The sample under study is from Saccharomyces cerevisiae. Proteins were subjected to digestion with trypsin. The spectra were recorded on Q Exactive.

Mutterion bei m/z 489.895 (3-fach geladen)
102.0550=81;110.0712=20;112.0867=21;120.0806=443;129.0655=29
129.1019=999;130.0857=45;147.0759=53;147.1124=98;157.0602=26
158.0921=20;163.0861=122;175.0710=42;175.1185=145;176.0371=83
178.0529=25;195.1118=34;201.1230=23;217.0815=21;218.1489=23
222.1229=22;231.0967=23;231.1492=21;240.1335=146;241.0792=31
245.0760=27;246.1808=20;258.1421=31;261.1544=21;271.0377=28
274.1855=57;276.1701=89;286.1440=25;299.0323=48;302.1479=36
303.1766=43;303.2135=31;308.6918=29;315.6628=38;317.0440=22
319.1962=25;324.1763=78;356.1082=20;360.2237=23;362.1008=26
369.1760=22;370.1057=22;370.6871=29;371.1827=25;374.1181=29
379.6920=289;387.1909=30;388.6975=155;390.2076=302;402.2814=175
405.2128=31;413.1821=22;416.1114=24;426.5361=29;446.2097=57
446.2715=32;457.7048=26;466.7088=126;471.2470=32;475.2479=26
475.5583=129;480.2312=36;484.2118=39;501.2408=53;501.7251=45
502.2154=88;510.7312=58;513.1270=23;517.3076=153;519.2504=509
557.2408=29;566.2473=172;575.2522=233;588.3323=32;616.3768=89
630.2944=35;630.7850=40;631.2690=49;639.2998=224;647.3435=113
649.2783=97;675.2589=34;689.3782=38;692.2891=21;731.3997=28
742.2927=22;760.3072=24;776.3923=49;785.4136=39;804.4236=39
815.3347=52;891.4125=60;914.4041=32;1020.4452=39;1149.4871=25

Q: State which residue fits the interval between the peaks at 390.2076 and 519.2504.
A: Measured gap 129.0428 versus residue mass 129.0426: a match to glutamate (E).

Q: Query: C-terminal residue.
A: R (arginine).

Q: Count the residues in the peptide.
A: 11 residues in total.

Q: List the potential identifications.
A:
1. (+43.01)-FKEEDEKESQR: 90%

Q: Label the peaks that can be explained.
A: y4+ at 519.2504; Imm-F at 120.0806; y3+ at 390.2076; y6-H2O++ at 379.6920; y9++ at 575.2522; y10++ at 639.2998; y9-H2O++ at 566.2473; y6++ at 388.6975; internal KE-H2O at 240.1335; y1+ at 175.1185; a1+ at 163.0861; y5+ at 647.3435; y8-NH3++ at 502.2154; Imm-E at 102.0550; y5++ at 324.1763; y7+ at 891.4125; y8++ at 510.7312; y7++ at 446.2097; y4-H2O+ at 501.2408; y6+ at 776.3923; y8-H2O++ at 501.7251; y2+ at 303.1766; y10-NH3++ at 630.7850; y5-NH3++ at 315.6628; b2-NH3+ at 302.1479; y10-H2O++ at 630.2944; b5-NH3+ at 675.2589; internal KE at 258.1421; internal EED at 374.1181; y10+++ at 426.5361; internal ED at 245.0760; y9+ at 1149.4871; Imm-R-NH3 at 112.0867; internal ES at 217.0815; b5+ at 692.2891; y1-NH3+ at 158.0921; internal EED-H2O at 356.1082